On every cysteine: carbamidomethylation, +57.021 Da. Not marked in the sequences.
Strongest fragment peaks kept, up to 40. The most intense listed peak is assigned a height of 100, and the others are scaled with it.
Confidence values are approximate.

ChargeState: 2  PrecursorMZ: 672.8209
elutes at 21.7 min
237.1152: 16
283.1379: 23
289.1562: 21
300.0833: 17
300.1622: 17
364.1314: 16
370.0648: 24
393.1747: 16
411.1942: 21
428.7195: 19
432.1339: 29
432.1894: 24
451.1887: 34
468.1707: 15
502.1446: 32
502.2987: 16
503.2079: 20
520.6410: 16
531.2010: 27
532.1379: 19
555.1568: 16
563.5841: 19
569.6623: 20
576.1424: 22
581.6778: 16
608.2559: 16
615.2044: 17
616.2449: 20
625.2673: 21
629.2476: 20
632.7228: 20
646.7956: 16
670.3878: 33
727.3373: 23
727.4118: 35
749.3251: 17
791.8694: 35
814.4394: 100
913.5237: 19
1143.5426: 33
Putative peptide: SNDDVSGPANQLK (0.99)
Formula: C54H89N17O23
Calculated mass: 1343.6317 Da
Mass error: -3.3 ppm
Bond coverage: 6 of 12
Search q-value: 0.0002
Observed mass: 1343.627 Da
Order not fixed by the main ion series: S1-N2, P8-A9, N10-K13
Annotation:
  814.4394 y8
  727.4118 y7
  1143.5426 y11
  670.3878 y6
  432.1339 b4
  531.2010 b5
  283.1379 internal PAN
  503.2079 a5
  913.5237 y9
  300.0833 b3-NH3
  502.2987 y4

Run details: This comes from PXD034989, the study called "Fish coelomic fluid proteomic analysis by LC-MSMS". The peptides come from proteins digested with trypsin. Data were collected on timsTOF Pro.